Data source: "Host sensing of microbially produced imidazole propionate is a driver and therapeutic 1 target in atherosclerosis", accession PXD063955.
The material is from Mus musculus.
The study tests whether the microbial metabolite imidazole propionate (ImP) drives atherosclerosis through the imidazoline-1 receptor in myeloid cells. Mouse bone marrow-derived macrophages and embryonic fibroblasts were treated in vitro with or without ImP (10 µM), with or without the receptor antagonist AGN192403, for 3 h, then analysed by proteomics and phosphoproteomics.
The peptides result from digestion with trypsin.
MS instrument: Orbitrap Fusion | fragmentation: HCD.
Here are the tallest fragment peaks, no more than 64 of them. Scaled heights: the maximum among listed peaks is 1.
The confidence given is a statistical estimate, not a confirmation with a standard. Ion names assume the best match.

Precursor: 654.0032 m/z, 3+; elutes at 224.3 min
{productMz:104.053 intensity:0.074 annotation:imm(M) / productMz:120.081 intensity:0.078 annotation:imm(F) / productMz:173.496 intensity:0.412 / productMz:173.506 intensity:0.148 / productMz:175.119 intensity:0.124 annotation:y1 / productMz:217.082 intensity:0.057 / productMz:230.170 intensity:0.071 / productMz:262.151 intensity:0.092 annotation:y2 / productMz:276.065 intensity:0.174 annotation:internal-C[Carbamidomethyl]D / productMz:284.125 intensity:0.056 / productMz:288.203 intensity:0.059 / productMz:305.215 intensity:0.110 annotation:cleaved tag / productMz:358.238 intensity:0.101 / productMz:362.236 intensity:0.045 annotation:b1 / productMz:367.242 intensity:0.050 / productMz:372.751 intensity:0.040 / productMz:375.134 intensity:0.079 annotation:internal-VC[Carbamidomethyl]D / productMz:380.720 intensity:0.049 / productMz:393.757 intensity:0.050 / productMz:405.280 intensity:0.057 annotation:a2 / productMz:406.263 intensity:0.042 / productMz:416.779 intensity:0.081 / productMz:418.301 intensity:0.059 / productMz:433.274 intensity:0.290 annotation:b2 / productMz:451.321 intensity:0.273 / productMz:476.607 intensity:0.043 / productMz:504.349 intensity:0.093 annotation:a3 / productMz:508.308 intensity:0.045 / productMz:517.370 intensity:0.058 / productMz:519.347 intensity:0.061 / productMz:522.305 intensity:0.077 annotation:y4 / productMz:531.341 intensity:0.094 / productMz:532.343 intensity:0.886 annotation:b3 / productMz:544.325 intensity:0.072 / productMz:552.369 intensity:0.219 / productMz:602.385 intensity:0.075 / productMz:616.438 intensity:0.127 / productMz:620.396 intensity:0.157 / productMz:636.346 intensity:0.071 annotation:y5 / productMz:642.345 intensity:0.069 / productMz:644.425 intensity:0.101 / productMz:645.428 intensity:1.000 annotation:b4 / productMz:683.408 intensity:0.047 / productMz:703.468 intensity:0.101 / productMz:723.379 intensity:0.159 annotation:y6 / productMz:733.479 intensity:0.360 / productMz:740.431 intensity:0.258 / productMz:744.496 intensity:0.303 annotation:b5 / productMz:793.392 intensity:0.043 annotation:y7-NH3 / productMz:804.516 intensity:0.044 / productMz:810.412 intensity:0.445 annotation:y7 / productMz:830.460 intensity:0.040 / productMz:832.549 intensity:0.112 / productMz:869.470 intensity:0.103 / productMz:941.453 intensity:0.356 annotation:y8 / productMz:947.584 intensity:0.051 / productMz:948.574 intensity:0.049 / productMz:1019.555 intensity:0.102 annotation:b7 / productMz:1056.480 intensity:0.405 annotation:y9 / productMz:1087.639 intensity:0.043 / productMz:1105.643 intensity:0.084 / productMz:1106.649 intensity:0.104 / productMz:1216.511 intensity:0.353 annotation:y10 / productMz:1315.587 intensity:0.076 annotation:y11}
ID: [TMTpro]-GAVLVC[Carbamidomethyl]DMSSNFLSR
Conf.: confident
Modifications: a TMTpro tag on the N-terminus and carbamidomethylation on C6
Elemental formula: C77[13C]7H139N21[15N]2O26S2
Bonds covered: 13 of 14
Source protein: Phosphoserine aminotransferase (Psat1, Q99K85)
Organism: Mus musculus
Precursor neutral mass: 1958.988 Da